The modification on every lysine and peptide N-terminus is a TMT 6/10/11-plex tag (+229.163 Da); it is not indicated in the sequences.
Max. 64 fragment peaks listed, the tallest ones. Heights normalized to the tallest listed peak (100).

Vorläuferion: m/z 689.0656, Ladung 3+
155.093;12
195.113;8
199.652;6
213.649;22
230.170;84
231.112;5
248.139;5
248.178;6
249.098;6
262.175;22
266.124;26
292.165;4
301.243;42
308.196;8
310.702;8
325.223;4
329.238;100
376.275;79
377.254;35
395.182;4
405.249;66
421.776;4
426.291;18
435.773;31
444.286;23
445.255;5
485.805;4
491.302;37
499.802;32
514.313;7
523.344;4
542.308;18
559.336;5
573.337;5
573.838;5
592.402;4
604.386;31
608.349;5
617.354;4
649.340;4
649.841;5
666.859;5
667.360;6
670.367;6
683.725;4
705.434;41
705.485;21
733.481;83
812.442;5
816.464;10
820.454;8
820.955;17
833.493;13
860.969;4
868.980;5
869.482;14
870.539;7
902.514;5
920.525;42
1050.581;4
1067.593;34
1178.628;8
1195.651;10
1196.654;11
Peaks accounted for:
376.275	y1+ +K
491.302	y2+ +D
604.386	y3+ +L
705.434	y4+ +T
833.493	y5+ +Q
920.525	y6+ +S
1067.593	y7+ +F
1195.651	y8+ +Q
666.859	y9++ +H
820.454	y12++ +PPI
868.980	y13++ +P
329.238	b1+ +V
426.291	b2+ +P
523.344	b3+ +P
733.481	b5+ +PI
870.539	b6+ +H
435.773	b6++
499.802	b7++ +Q
573.337	b8++ +F
816.464	y5-NH3+
902.514	y6-H2O+
1178.628	y8-NH3+
301.243	a1+
705.485	a5+
195.113	internal-PP
266.124	internal-HQ
292.165	internal-PPP
308.196	internal-PPI
405.249	internal-PPPI
445.255	internal-PPIH
542.308	internal-PPPIH
670.367	internal-PPPIHQ
230.170	intact tag
573.838	b8++ 13C
667.360	y9++ 13C
1196.654	y8+ 13C
Matches: {"VPPPIHQFSQTLDK": "near certain"}
Formula: C90[13C]8H155N21[15N]2O25 | Calculated monoisotopic mass: 2064.1774 Da | Error: -1.2 ppm | Cleavages seen: 12 of 13 | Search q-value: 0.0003 | From protein: Large ribosomal subunit protein eL8 (RpL7A, P46223) | Residues: 81-94 | Taxon: Drosophila melanogaster | Measured neutral mass: 2064.175 Da

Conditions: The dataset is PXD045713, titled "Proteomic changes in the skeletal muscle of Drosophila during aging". Taxonomy: Drosophila melanogaster. The sample: run type: fraction series; strain: w1118; material: thorax (skeletal muscle), male; mixed conditions: age 1 week and 8 weeks; fraction: 3. The peptides result from digestion with trypsin. Spectra from Orbitrap Fusion, fragmentation method HCD.